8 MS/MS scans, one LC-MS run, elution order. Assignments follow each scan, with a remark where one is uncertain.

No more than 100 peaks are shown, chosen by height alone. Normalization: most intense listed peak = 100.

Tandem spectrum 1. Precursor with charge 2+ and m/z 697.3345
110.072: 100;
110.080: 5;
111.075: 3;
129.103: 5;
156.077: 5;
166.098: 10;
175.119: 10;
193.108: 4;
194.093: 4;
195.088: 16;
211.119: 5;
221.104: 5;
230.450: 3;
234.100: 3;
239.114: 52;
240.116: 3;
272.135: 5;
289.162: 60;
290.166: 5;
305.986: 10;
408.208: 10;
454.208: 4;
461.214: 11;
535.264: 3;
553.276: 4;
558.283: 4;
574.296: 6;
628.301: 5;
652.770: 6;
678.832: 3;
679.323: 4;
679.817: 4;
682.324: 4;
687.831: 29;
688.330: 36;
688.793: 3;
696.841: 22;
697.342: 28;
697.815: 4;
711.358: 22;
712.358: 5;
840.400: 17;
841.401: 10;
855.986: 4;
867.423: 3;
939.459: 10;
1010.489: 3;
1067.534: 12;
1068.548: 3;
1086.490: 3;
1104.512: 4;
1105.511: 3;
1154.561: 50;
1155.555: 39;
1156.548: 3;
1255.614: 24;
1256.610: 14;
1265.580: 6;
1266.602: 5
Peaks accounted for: y1 at 175.12; y2 at 289.16; y4 at 461.21; y5 at 574.30; y6 at 711.36; y7 at 840.40; y8 at 939.46; y9 at 1010.49; y10 at 1067.53; y11 at 1154.56; y12 at 1255.61; y12 2+ at 628.30; b2 at 239.11; b5 at 454.21; b6 at 553.28; b7 at 682.32; b11 at 1104.51; y2-NH3 at 272.14; b2-H2O at 221.10; b6-H2O at 535.26; b11-H2O at 1086.49; a2 at 211.12; parent-H2O 2+ at 687.83; parent-NH3 2+ at 688.33; parent 2+ at 696.84; H immonium at 110.07; H immonium isotope at 111.08; b2 isotope at 240.12; y2 isotope at 290.17; parent 2+ isotope at 697.34; y6 isotope at 712.36; y7 isotope at 841.40; b11 isotope at 1105.51; y11 isotope at 1155.56; y12 isotope at 1256.61
Assignment: HTSGAVEHLGDNR as its M+1 isotope - near certain
Formula: C56H89N21O21 | Monoisotopic mass: 1391.6542 Da | Bond coverage: 11 of 12 | Protein: Tellurium resistance protein terD (terD, Q186I7) | Species: Clostridioides difficile | Residues the ladder does not order: G10-D11

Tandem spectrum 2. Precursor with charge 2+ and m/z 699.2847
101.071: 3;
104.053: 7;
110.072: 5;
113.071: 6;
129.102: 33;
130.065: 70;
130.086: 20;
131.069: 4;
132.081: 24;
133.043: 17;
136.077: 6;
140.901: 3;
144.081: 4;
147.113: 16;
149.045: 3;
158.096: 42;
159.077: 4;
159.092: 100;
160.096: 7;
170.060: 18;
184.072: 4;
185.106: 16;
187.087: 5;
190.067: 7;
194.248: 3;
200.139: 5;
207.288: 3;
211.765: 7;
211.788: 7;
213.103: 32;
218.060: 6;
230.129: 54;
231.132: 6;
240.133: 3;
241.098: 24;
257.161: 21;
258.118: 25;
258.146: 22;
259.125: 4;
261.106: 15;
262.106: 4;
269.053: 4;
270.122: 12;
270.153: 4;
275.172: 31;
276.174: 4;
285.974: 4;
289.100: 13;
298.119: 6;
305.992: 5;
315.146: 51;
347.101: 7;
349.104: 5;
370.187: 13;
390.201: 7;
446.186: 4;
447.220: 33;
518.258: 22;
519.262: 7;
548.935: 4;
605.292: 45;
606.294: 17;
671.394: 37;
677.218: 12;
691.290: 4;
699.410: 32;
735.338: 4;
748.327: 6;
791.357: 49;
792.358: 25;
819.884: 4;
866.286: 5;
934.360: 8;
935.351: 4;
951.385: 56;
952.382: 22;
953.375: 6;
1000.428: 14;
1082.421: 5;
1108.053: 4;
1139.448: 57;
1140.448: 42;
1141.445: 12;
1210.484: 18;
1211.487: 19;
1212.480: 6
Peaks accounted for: y1 at 147.11; y2 at 275.17; y3 at 390.20; y4 at 447.22; y5 at 518.26; y6 at 605.29; y8 at 791.36; y9 at 951.39; y10 at 1082.42; y11 at 1139.45; y12 at 1210.48; b3 at 315.15; b4 at 446.19; y1-H2O at 129.10; y1-NH3 at 130.09; y2-H2O at 257.16; y2-NH3 at 258.15; y9-NH3 at 934.36; a2 at 230.13; internal SA at 159.08; internal C(cam)G at 218.06; internal C(cam)GE at 347.10; Q immonium at 101.07; M immonium at 104.05; C(cam) immonium at 133.04; W immonium at 159.09; W immonium isotope at 160.10; a2 isotope at 231.13; y2 isotope at 276.17; y5 isotope at 519.26; y6 isotope at 606.29; y8 isotope at 792.36; y9 isotope at 952.38; y11 isotope at 1140.45; y11 2nd isotope at 1141.45; y12 isotope at 1211.49; y12 2nd isotope at 1212.48
Assignment: WAGMC(cam)GESAGDQK as its M+1 isotope - near certain
Formula: C56H85N17O21S2 | Monoisotopic mass: 1395.5547 Da | Bond coverage: 11 of 12 | Protein: Phosphoenolpyruvate-protein phosphotransferase (ptsI, Q183J1) | Species: Clostridioides difficile | Residues the ladder does not order: G6-E7

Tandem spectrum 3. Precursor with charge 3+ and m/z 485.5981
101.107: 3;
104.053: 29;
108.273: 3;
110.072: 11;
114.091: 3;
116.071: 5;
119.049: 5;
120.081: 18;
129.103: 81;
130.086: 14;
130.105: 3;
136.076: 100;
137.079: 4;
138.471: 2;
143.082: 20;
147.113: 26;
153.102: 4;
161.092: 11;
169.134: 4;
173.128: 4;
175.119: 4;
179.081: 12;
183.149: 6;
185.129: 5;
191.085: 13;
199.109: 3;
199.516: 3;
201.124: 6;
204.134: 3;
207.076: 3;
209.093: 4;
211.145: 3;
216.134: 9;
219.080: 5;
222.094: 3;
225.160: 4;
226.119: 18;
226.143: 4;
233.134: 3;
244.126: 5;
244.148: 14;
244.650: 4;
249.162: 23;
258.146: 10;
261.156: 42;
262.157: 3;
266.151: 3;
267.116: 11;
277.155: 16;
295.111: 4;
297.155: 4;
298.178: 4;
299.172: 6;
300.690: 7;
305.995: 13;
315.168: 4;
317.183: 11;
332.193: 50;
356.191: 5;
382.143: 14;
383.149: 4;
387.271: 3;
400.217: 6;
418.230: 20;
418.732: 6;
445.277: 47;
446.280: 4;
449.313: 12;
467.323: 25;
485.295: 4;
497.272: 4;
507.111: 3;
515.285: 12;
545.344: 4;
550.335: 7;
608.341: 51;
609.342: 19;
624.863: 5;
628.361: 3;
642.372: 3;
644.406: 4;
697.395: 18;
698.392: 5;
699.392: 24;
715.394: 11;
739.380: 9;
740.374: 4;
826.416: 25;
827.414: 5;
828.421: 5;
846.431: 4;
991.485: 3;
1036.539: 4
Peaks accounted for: y1 at 147.11; y2 at 261.16; y3 at 332.19; y4 at 445.28; y5 at 608.34; y6 at 739.38; y7 at 826.42; y9 at 1036.54; b3 at 317.18; b4 at 418.23; b5 at 515.29; b5 2+ at 258.15; b6 at 628.36; b7 at 715.39; b8 at 846.43; y1-H2O at 129.10; y1-NH3 at 130.09; y2-NH3 at 244.13; y3-NH3 at 315.17; b3-H2O at 299.17; b4-H2O at 400.22; b5-H2O at 497.27; b7-H2O at 697.40; b9-H2O at 991.49; a2 at 161.09; internal LS-CO at 173.13; internal PL-CO at 183.15; internal LA at 185.13; internal SM-CO at 191.09; internal TP at 199.11; internal LS at 201.12; internal PL at 211.15; internal SK at 216.13; internal SM at 219.08; internal YL-CO at 249.16; internal MY-CO at 267.12; internal YL at 277.16; internal MY at 295.11; internal PLS at 298.18; internal SMY at 382.14; K immonium at 101.11; M immonium at 104.05; Y immonium at 136.08; y1-H2O isotope at 130.11; Y immonium isotope at 137.08; y2 isotope at 262.16; internal SMY isotope at 383.15; y4 isotope at 446.28; y5 isotope at 609.34; y7 isotope at 827.41; y7 2nd isotope at 828.42
Assignment: TSKTPLSMYLANK as its M+1 isotope - near certain
Formula: C64H108N16O20S | Monoisotopic mass: 1452.7647 Da | Bond coverage: 10 of 12 | Protein: Putative pyruvate, phosphate dikinase regulatory protein (CD630_24110, Q181Z6) | Species: Clostridioides difficile | Residues the ladder does not order: T1-K3

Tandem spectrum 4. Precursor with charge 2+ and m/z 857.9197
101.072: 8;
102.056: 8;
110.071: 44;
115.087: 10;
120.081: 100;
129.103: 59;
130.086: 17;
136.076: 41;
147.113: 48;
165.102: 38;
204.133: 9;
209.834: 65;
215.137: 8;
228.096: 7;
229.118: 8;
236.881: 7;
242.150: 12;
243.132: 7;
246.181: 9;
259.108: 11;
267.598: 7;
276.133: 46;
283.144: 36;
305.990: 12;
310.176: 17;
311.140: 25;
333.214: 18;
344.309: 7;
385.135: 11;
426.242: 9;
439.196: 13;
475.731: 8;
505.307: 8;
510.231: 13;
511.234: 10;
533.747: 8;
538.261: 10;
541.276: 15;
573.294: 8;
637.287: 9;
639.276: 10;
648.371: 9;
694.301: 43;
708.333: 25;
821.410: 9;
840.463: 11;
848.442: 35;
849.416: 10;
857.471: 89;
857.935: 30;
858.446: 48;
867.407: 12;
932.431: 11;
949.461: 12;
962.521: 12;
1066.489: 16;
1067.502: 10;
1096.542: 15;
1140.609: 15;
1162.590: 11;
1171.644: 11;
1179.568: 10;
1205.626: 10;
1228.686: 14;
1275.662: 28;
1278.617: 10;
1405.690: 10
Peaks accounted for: y1 at 147.11; y2 at 246.18; y3 at 333.21; y6 at 648.37; y8 at 848.44; y12 at 1275.66; b4 at 439.20; b5 at 510.23; b6 at 639.28; b10 at 1066.49; b10 2+ at 533.75; b11 at 1179.57; y1-H2O at 129.10; y1-NH3 at 130.09; E immonium at 102.06; H immonium at 110.07; b5 isotope at 511.23; b10 isotope at 1067.50
Assignment: VSDHAENIAELAMSVK as its M+1 isotope - very likely
Formula: C72H120N20O26S | Monoisotopic mass: 1712.8403 Da | Bond coverage: 9 of 15 | Protein: Sodium:phosphate symporter (CD630_17290, Q186T5) | Species: Clostridioides difficile | Residues the ladder does not order: V1-H4, N7-I8, A9-E10, A12-M13

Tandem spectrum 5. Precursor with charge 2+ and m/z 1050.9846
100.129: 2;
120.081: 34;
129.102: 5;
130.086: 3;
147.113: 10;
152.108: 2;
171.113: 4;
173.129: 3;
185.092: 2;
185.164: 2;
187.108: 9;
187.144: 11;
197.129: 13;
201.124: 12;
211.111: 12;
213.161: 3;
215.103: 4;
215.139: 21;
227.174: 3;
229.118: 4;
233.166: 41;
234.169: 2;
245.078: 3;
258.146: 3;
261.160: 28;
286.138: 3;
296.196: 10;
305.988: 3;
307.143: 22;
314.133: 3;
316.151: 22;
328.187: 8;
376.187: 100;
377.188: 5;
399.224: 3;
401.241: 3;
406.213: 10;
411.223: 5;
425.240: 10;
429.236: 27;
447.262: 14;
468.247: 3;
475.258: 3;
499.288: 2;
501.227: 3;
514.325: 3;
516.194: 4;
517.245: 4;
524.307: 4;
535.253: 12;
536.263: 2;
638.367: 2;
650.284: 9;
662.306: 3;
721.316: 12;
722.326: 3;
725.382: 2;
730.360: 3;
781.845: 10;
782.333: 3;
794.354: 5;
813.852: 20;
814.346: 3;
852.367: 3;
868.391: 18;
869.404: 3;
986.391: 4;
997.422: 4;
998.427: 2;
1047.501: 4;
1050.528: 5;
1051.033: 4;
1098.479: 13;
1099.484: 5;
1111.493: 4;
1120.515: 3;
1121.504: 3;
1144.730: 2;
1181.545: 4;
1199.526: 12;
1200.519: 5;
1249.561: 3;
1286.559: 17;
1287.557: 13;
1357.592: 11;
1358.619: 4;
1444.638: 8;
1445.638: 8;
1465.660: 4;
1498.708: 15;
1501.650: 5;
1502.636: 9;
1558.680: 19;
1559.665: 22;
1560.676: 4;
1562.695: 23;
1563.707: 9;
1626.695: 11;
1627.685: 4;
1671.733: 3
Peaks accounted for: y1 at 147.11; y2 at 307.14; y3 at 406.21; y4 at 535.25; y5 at 650.28; y6 at 721.32; y7 at 868.39; y8 at 997.42; y9 at 1098.48; y10 at 1199.53; y11 at 1286.56; y12 at 1357.59; y13 at 1444.64; y14 at 1501.65; y15 at 1558.68; y16 at 1671.73; b2 at 215.14; b4 at 429.24; y1-H2O at 129.10; y1-NH3 at 130.09; y4-H2O at 517.25; b2-H2O at 197.13; b3-H2O at 296.20; b4-H2O at 411.22; b5-H2O at 524.31; b8-H2O at 725.38; a2 at 187.14; a4 at 401.24; internal DLG at 286.14; internal TVD at 316.15; internal VDL at 328.19; F immonium at 120.08; y6 isotope at 722.33; y8 isotope at 998.43; y9 isotope at 1099.48; y10 isotope at 1200.52; y11 isotope at 1287.56; y13 isotope at 1445.64
Assignment: LTVDLGGSASTTEFADEVC(cam)K as its M+1 isotope - very likely
Formula: C88H142N22O35S | Monoisotopic mass: 2098.9729 Da | Bond coverage: 17 of 19 | Protein: Isocitrate dehydrogenase NAD-dependent (icd, Q18A33) | Species: Clostridioides difficile | Residues the ladder does not order: L1-T2, V3-D4

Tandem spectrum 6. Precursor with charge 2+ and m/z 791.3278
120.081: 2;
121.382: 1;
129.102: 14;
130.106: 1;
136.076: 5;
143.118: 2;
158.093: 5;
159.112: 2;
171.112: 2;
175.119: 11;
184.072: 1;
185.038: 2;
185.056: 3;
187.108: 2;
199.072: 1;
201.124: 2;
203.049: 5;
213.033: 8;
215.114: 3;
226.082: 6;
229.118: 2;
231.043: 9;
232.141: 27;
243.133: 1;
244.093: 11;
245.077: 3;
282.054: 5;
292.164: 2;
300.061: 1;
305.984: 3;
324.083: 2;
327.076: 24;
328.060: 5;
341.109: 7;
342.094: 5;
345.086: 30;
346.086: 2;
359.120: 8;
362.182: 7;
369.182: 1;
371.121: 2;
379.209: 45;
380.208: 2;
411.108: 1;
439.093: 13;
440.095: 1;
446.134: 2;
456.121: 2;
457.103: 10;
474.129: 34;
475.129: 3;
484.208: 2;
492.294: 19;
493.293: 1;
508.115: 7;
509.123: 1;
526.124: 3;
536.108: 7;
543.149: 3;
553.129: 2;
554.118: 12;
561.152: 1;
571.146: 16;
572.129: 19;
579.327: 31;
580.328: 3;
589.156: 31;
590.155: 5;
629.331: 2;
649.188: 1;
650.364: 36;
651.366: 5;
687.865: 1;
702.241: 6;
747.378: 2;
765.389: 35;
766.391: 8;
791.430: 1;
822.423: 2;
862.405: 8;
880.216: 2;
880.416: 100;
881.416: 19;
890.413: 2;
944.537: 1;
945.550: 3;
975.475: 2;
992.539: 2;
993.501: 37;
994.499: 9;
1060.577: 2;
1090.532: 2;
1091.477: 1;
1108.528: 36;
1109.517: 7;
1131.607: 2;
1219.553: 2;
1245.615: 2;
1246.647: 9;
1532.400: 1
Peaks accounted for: y1 at 175.12; y2 at 232.14; y3 at 379.21; y4 at 492.29; y5 at 579.33; y6 at 650.36; y7 at 765.39; y8 at 880.42; y9 at 993.50; y10 at 1108.53; b2 at 231.04; b3 at 345.09; b4 at 474.13; b5 at 589.16; b6 at 702.24; y1-NH3 at 158.09; y2-NH3 at 215.11; y3-NH3 at 362.18; y7-H2O at 747.38; y8-H2O at 862.41; y11-H2O at 1219.55; b2-H2O at 213.03; b3-H2O at 327.08; b3-NH3 at 328.06; b4-H2O at 456.12; b4-NH3 at 457.10; b5-H2O at 571.15; b5-NH3 at 572.13; a2 at 203.05; a4 at 446.13; internal SI at 201.12; internal NE-H2O at 226.08; internal DI at 229.12; internal NE at 244.09; internal ED at 245.08; internal NED-H2O at 341.11; internal NED at 359.12; F immonium at 120.08; b4 isotope at 475.13; y4 isotope at 493.29; y5 isotope at 580.33; b5 isotope at 590.16; y6 isotope at 651.37; y7 isotope at 766.39; y8 isotope at 881.42; y9 isotope at 994.50
Assignment: C(pyrocam)SNEDIDDASIFGR - likely

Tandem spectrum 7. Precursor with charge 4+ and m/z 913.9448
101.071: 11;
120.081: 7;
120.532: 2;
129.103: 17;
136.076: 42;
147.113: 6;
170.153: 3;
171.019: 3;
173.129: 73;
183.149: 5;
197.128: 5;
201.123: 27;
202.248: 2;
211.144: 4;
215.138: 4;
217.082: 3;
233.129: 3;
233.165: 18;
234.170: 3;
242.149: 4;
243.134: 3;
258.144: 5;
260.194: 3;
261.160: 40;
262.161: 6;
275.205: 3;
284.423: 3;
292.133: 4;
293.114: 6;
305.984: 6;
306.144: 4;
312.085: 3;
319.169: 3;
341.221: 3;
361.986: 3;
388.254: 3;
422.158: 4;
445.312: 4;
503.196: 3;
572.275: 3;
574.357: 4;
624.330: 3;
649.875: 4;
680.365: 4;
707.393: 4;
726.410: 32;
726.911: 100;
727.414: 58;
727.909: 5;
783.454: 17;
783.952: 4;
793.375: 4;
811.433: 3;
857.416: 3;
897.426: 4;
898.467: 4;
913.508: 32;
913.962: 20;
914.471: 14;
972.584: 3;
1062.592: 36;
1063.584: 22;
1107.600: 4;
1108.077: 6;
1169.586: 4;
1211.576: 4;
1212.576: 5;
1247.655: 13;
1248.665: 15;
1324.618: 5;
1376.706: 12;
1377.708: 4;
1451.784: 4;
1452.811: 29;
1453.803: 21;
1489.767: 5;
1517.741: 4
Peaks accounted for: y1 at 147.11; y2 at 275.21; y4 at 445.31; y5 at 574.36; y9 at 1062.59; y11 at 1247.66; y11 2+ at 624.33; y12 at 1376.71; y13 at 1489.77; b2 at 201.12; b10 at 1212.58; y1-H2O at 129.10; y22-NH3 2+ at 1211.58; a2 at 173.13; internal IGA at 242.15; internal AYA at 306.14; internal YEE at 422.16; Q immonium at 101.07; Y immonium at 136.08; y11 isotope at 1248.67; y12 isotope at 1377.71
Assignment: TVYEEYKALDNC(cam)EIGAYAALEGQPDYLEAVKK as its M+2 isotope - very likely; TVYEEYKALDN(deam)C(cam)EIGAYAALEGQPDYLEAVKK as its M+1 isotope - long shot
Formula: C163H248N38O55S | Monoisotopic mass: 3649.7498 Da | Bond coverage: 10 of 31 | Protein: Pyridoxal phosphate-dependent transferase (CD630_23820, Q181W7) | Species: Clostridioides difficile | Residues the ladder does not order: T1-V2, Y3-D10, N11-A19, G22-Q23, P24-L27, A29-V30

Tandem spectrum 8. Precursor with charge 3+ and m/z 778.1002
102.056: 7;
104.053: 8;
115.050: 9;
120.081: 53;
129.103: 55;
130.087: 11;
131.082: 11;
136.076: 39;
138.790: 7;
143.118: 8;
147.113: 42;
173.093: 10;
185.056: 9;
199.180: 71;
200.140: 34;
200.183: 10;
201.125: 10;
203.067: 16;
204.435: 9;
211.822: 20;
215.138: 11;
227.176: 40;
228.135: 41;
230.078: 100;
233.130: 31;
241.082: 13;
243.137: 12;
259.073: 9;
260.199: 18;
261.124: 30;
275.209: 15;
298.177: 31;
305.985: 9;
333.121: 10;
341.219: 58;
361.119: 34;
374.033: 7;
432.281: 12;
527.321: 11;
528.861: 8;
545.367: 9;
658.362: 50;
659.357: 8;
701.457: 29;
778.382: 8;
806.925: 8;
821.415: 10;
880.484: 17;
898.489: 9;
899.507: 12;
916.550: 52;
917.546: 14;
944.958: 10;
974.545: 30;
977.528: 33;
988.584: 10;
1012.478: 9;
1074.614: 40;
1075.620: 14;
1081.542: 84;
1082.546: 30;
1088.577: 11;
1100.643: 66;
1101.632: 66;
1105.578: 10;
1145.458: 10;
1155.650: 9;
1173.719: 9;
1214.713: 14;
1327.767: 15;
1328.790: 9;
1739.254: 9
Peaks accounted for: y1 at 147.11; y2 at 260.20; y4 at 432.28; y5 at 545.37; y7 at 701.46; y10 at 916.55; y12 at 1074.61; y22 2+ at 1101.63; b8 at 898.49; y1-H2O at 129.10; y1-NH3 at 130.09; b2-H2O at 241.08; b8-H2O at 880.48; b9-H2O at 977.53; b16-H2O 2+ at 806.93; a1 at 102.06; internal GVIA at 341.22; Y immonium at 136.08; y10 isotope at 917.55; y12 isotope at 1075.62
Assignment: EELDKIGIPYVSAGGTGVIATIK as its M+1 isotope - very likely
Formula: C105H175N25O34 | Monoisotopic mass: 2330.2733 Da | Bond coverage: 9 of 22 | Protein: Peptidase, M20D family (CD630_10860, Q18AU1) | Species: Clostridioides difficile | Residues the ladder does not order: E2-I8, P9-V11, S12-A13, G14-T16, G17-V18, A20-T21

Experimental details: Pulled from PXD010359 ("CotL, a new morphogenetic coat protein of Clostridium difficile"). The sample derives from Clostridioides difficile 630. Sample details: strain: 630; material: spores; extract: total spore proteins, urea 8 M. The proteins were cleaved with trypsin. The instrument was Q Exactive HF, and the fragmentation method was HCD.